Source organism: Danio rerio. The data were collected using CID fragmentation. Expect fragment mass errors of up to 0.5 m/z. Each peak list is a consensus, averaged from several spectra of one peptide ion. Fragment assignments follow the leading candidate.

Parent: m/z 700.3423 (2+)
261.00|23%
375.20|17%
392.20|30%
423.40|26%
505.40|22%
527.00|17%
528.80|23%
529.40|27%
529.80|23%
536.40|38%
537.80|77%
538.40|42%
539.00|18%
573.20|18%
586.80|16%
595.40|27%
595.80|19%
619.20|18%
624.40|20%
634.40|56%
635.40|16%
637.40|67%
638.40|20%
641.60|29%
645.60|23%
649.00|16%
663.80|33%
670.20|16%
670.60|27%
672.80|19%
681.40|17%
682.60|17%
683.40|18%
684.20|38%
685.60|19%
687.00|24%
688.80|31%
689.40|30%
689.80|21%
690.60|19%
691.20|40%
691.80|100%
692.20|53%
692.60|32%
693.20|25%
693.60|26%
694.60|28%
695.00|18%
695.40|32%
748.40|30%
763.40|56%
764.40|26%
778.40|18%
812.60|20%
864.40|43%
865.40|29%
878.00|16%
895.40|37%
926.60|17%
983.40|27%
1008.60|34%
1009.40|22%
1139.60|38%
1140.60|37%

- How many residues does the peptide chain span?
  12 residues in total.

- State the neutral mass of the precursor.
  1398.670 Da, the result of (m/z minus 1.00728) times 2.

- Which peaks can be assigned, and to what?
  y3-NH3 (375.20), y3 (392.20), b4 (423.40), y4 (505.40), b5 (536.40), y9 2+ (537.80), y10 2+ (595.40), y5 (634.40), y5 13C (635.40), b6 (637.40), b6 13C (638.40), prec-H2O 2+ (691.20), b7-H2O (748.40), y6 (763.40), y6 13C (764.40), y7 (864.40), y7 13C (865.40), b8 (895.40), b9 (1008.60), b9 13C (1009.40), b10 (1139.60)

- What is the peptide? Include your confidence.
    Q[Gln->pyro-Glu]VDPLTEELMNK - 0.99

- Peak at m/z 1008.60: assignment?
  Peak m/z 1008.60 -> b9: the first 9 residues (QVDPLTEEL), charge 1+.